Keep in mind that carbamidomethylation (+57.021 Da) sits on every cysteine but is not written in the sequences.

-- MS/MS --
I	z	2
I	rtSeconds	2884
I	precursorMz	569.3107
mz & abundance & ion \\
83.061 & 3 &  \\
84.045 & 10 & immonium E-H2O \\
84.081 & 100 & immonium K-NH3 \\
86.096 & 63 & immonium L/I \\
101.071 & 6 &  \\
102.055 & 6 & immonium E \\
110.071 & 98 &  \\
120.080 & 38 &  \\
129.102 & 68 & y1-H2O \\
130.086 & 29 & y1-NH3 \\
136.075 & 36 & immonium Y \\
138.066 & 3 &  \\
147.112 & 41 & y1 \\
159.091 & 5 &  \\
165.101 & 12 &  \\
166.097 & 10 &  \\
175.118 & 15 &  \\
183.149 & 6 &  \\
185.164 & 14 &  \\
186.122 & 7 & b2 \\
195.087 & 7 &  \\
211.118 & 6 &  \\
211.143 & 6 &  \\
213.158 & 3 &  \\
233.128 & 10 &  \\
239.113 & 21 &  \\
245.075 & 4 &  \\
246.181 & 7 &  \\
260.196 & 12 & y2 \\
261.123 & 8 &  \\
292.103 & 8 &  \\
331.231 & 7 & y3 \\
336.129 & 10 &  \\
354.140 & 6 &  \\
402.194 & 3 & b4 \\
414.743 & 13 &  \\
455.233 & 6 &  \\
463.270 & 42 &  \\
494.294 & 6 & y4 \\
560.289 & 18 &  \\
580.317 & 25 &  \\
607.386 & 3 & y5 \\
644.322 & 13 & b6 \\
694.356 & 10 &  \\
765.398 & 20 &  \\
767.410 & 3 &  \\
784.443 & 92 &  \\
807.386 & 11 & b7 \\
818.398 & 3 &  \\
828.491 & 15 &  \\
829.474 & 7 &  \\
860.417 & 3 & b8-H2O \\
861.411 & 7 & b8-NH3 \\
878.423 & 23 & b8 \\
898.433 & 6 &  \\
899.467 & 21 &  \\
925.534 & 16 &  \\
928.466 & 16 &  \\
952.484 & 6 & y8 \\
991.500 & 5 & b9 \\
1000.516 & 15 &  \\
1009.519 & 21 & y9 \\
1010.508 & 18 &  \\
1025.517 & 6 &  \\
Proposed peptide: KGTDELYAIK [secure]
PTMs: none; Chemical formula: C51H84N12O17; Theoretical neutral mass: 1136.6077 Da; Precursor error: -0.8 ppm; Explained intensity: 42%; Bonds covered: 8 of 9; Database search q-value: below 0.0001; Source protein: protein kinase C (MEDL_52738, A0A8S3U3G8); Order not fixed by the main ion series: T3-D4
Probably mixed in: HTDPVWQVR, charge 2, m/z 569.29; its peaks: 175.12 = y1, 239.11 = b2, 354.14 = b3, 784.44 = y6, 899.47 = y7, 1000.52 = y8

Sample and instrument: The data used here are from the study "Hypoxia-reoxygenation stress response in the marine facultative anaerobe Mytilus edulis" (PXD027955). The origin of the sample is Mytilus edulis. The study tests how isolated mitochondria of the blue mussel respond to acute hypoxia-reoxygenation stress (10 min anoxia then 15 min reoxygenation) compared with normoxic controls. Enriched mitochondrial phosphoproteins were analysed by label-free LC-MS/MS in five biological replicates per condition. Sample conditions: material: digestive gland mitochondria; extract: phosphoprotein enrichment; treatment: normoxic control. The sample was digested using trypsin. Recorded on Q Exactive.